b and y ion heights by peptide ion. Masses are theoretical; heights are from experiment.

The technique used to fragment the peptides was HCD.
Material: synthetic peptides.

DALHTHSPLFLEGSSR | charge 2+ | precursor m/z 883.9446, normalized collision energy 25
175.119 16 y1
406.204 21 y4
437.214 44 b4
535.247 15 y5
538.262 54 b5
648.331 17 y6
665.841 14 y12(2+)
675.321 34 b6
734.371 100 y13(2+)
762.353 45 b7
790.913 31 y14(2+)
826.431 58 y15(2+)
1005.536 83 y9
1092.568 62 y10
1229.627 54 y11
1330.675 26 y12

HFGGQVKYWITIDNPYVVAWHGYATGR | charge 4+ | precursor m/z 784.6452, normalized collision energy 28
175.119 22 y1
232.140 8 y2
285.135 70 b2
333.188 6 y3
381.188 23 y7(2+)
399.178 5 b4
404.225 11 y4
459.235 30 b8(2+)
474.228 17 y8(2+)
492.918 4 y13(3+)
509.746 14 y9(2+)
527.236 24 b5
552.275 35 b9(2+)
559.281 16 y10(2+)
567.289 13 y5
569.274 4 y15(3+)
586.298 9 b15(3+)
608.815 32 y11(2+)
608.817 32 b10(2+)
624.310 87 y6
626.305 70 b6
640.651 3 y17(3+)
640.653 3 b16(3+)
659.341 18 b11(2+)
673.676 3 b17(3+)
690.346 15 y12(2+)
715.883 8 b12(2+)
738.873 54 y13(2+)
740.373 7 y19(3+)
754.399 36 b7
761.369 100 y7
773.396 25 b13(2+)
792.404 9 b20(3+)
795.894 30 y14(2+)
830.418 40 b14(2+)
837.425 5 y21(3+)
838.090 4 b21(3+)
853.408 42 y15(2+)
870.448 7 y22(3+)
909.950 19 y16(2+)
911.452 52 b23(3+)
917.463 9 b8
947.448 54 y8
951.149 10 y25(3+)
960.474 68 y17(2+)
960.476 68 b16(2+)
1000.171 7 y26(3+)
1010.010 8 b17(2+)
1017.016 23 y18(2+)
1018.485 80 y9
1059.544 5 b18(2+)
1103.542 10 b9
1110.055 12 y19(2+)
1117.554 56 y10
1191.587 5 y20(2+)
1216.622 27 y11
1216.626 27 b10
1317.674 4 b11
1379.686 6 y12
1476.738 12 y13

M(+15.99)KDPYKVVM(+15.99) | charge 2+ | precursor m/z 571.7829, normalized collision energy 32
166.053 76 y1
265.122 38 y2
276.138 37 b2
364.190 5 y3
376.704 4 y6(2+)
390.191 4 b6(2+)
391.165 53 b3
439.726 21 b7(2+)
488.217 4 b4
489.260 12 b8(2+)
492.285 14 y4
498.265 8 y8(2+)
651.281 9 b5
655.348 7 y5
752.401 100 y6
779.376 7 b6
867.428 45 y7
878.444 20 b7
977.512 17 b8
995.523 5 y8

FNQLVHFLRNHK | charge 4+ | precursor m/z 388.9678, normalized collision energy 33
147.113 75 y1
262.119 15 b2
284.172 7 y2
317.847 7 y7(3+)
390.177 6 b3
407.738 27 y6(2+)
476.267 100 y7(2+)
525.801 46 y8(2+)
554.316 16 y4
582.343 27 y9(2+)
667.400 43 y5
814.468 68 y6
951.527 7 y7

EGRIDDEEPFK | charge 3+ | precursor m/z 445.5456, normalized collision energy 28
147.113 24 y1
196.121 15 y3(2+)
294.181 26 y2
325.163 21 y5(2+)
343.172 1 b3
343.659 1 b6(2+)
382.677 1 y6(2+)
391.234 100 y3
456.257 1 b4
520.277 18 y4
571.283 3 b5
603.293 12 y10(2+)
649.319 13 y5
686.310 6 b6
764.346 11 y6
815.353 10 b7
879.373 3 y7
944.396 3 b8